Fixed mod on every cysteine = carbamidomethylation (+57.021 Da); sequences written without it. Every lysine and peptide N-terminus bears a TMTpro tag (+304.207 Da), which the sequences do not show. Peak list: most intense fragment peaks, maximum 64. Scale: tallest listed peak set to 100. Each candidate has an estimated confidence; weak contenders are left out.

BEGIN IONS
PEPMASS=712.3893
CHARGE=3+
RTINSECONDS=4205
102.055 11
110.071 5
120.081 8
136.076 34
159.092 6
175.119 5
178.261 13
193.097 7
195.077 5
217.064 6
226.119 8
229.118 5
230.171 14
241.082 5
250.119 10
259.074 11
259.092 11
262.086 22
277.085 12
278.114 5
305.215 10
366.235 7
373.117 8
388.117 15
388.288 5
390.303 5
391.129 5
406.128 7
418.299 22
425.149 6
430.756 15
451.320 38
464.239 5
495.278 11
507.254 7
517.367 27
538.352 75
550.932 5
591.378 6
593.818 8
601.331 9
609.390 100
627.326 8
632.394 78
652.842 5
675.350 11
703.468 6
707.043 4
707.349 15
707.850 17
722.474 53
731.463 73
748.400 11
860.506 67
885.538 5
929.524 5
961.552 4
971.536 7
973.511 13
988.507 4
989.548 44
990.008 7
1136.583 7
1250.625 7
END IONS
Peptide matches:
- LVDVEEM[+15.9949]NYLASK [almost certain]
PTMs: oxidation on M7
Theoretical neutral mass: 2134.1477 Da
Mass error: -0.8 ppm
Intensity explained: 76%
Source protein: Long-chain-fatty-acid--CoA ligase 1 (Acsl1, P41216)
Residues: 492-504
Fragment assignments: 102.055 = imm E; 136.076 = imm Y; 229.118 = internal VE; 241.082 = internal EE-H2O; 250.119 = internal NY-CO; 259.074 = internal EM[+15.9949]-H2O; 259.092 = internal EE; 262.086 = internal M[+15.9949]N; 277.085 = internal EM[+15.9949]; 278.114 = internal NY; 305.215 = tag ion; 373.117 = internal EM[+15.9949]N-H2O; 388.117 = internal EEM[+15.9949]-H2O; 390.303 = a(1); 391.129 = internal EM[+15.9949]N; 406.128 = internal EEM[+15.9949]; 418.299 = b(1); 425.149 = internal M[+15.9949]NY; 451.320 = y(1); 517.367 = b(2); 538.352 = y(2); 591.378 = y(3)-H2O; 609.390 = y(3); 632.394 = b(3); 703.468 = a(4); 722.474 = y(4); 731.463 = b(4); 860.506 = b(5); 885.538 = y(5); 961.552 = a(6); 971.536 = b(6)-H2O; 989.548 = b(6); 1136.583 = b(7); 1250.625 = b(8)

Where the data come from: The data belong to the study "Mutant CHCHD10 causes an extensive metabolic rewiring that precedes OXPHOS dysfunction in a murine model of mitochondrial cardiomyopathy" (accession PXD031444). The sample comes from Mus musculus. Recorded for this sample: material: heart. Proteins were cut into peptides with trypsin. Instrument = Orbitrap Fusion Lumos; fragmentation = HCD.